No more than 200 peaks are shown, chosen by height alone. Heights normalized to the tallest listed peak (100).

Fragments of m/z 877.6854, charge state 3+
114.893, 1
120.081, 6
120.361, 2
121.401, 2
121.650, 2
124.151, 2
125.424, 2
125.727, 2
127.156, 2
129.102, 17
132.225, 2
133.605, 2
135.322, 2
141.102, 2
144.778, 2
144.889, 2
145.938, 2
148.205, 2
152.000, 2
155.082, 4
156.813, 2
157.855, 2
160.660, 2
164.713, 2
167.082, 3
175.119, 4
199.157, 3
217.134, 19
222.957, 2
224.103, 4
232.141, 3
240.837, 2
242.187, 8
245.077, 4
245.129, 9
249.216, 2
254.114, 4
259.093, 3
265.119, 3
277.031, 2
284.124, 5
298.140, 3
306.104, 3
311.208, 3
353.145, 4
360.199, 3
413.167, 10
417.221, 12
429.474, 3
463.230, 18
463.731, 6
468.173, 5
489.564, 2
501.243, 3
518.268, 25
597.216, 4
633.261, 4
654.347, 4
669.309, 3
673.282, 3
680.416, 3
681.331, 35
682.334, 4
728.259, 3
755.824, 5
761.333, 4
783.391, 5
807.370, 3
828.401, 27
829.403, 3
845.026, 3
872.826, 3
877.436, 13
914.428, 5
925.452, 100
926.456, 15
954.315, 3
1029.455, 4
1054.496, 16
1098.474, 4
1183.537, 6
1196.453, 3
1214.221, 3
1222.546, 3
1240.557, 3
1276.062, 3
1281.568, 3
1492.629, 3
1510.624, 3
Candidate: LKS[Phospho]VEDEMDS[Phospho]PGEEPFYTGQGR
Confidence: 99%
Mods: phosphorylation on S3 and phosphorylation on S10; Elemental formula: C105H161N27O46P2S; Calculated mass: 2630.0285 Da; Share of listed intensity explained: 70%; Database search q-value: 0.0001; Protein match: Nuclear factor 1 A-type (Nfia, Q02780); Neutral mass: 2630.034 Da
Assignments: 120.081 [F immonium], 155.082 [internal-PG], 175.119 [y1], 217.134 [internal-PF-CO], 232.141 [y2], 242.187 [b2], 245.077 [internal-ED], 245.129 [internal-PF], 259.093 [internal-EE], 265.119 [internal-YT], 284.124 [internal-PGE], 311.208 [b3-H3PO4], 360.199 [y3], 413.167 [internal-PGEE], 417.221 [y4], 463.230 [y8++], 463.731 [y8++ isotope], 501.243 [y5-NH3], 518.268 [y5], 654.347 [b6-H3PO4], 669.309 [y12++], 681.331 [y6], 682.334 [y6 isotope], 761.333 [y14-H3PO4++], 783.391 [b7-H3PO4], 828.401 [y7], 829.403 [y7 isotope], 845.026 [prec-H3PO4+++], 914.428 [b8-H3PO4], 925.452 [y8], 926.456 [y8 isotope], 1029.455 [b9-H3PO4], 1054.496 [y9], 1183.537 [y10], 1196.453 [b10-H3PO4], 1222.546 [y11-H2O], 1240.557 [y11]

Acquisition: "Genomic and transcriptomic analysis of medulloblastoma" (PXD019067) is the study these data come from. This sample is of Mus musculus origin. The sample: material: cerebellar neural progenitor cells (primary culture); extract: phosphopeptides. The digestion used trypsin. Tandem mass spectra were obtained on LTQ Orbitrap Elite.